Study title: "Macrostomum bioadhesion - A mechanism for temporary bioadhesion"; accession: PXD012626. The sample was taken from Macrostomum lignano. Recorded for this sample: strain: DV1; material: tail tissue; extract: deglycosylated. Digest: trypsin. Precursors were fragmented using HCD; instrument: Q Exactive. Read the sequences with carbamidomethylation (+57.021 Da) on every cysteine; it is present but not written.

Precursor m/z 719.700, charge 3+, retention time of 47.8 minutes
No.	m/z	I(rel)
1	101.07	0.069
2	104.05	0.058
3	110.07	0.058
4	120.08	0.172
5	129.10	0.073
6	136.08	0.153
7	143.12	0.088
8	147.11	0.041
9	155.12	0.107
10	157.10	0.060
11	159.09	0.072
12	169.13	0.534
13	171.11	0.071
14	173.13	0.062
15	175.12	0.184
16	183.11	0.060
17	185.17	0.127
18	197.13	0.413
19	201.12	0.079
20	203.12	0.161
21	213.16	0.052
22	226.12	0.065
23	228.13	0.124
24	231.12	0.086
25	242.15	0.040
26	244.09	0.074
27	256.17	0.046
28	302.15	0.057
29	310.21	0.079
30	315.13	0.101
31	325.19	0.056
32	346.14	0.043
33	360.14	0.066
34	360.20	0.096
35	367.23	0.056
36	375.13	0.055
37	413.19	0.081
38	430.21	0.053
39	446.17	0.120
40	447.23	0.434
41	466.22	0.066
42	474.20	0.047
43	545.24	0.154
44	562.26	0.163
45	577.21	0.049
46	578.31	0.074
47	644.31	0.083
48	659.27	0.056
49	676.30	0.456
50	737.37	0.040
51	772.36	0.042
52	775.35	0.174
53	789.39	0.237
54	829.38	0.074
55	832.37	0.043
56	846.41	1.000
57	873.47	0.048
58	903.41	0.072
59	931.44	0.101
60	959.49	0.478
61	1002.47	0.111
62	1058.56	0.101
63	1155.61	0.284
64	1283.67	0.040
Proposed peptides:
1. VMDQAMVVGAPVIGLNDSGGAR (0.99)
Formula: C90H153N27O30S2
Monoisotopic mass: 2156.0718 Da
Explained intensity: 83%
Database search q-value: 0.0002
Precursor neutral mass: 2156.078 Da
Stretches of unproven order: V1-M2, M6-V7, G19-A21
Interpreted peaks:
| m/z | ion |
|---|---|
| 101.07 | immonium Q |
| 104.05 | immonium M |
| 129.10 | internal VG-28 |
| 143.12 | internal IG-28 |
| 157.10 | internal VG |
| 169.13 | internal PV-28 |
| 171.11 | internal IG |
| 175.12 | y1 |
| 185.17 | internal VI-28 |
| 197.13 | internal PV |
| 203.12 | a2 |
| 213.16 | internal VI |
| 226.12 | internal GAP |
| 228.13 | internal LN |
| 231.12 | b2 |
| 244.09 | internal DQ |
| 256.17 | internal VVG |
| 302.15 | internal AMV |
| 310.21 | internal PVI |
| 315.13 | internal DQA |
| 325.19 | internal VGAP |
| 346.14 | b3 |
| 360.20 | y4 |
| 367.23 | internal PVIG |
| 375.13 | internal MDQ |
| 430.21 | internal QAMV |
| 446.17 | internal MDQA |
| 447.23 | y5 |
| 474.20 | b4 |
| 545.24 | b5 |
| 562.26 | y6 |
| 578.31 | y12^2+ |
| 659.27 | y7-17 |
| 676.30 | y7 |
| 772.36 | y8-17 |
| 775.35 | b7 |
| 789.39 | y8 |
| 829.38 | y9-17 |
| 846.41 | y9 |
| 931.44 | b9 |
| 959.49 | y10 |
| 1002.47 | b10 |
| 1058.56 | y11 |
| 1155.61 | y12 |
| 1283.67 | y14 |